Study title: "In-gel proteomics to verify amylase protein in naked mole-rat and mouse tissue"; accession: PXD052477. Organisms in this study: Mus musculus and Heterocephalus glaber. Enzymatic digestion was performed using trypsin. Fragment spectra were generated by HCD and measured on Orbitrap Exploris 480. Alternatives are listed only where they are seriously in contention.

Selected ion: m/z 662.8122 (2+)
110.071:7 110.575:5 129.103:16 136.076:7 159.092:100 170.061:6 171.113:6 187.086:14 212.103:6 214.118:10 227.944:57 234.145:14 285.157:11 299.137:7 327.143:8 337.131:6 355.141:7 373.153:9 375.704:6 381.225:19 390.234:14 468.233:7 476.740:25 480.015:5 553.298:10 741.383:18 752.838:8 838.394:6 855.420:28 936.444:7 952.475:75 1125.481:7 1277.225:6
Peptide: EGWPNSTYGVSK (prob. 99%)
PTMs: none; Calculated mass: 1323.6095 Da; Error: +0.2 ppm; Matched intensity: 65%; Backbone bonds with an ion: 6 of 11; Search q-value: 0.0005; Neutral mass: 1323.610 Da
Marked peaks: [(234.145, "y2"), (390.234, "y4"), (553.298, "y5"), (741.383, "y7"), (855.420, "y8"), (952.475, "y9"), (476.740, "y9 2+"), (373.153, "b3"), (129.103, "y1-H2O"), (838.394, "y8-NH3"), (468.233, "y9-NH3 2+"), (355.141, "b3-H2O"), (212.103, "int(PN)"), (299.137, "int(PNS)"), (136.076, "immonium Y"), (159.092, "immonium W")]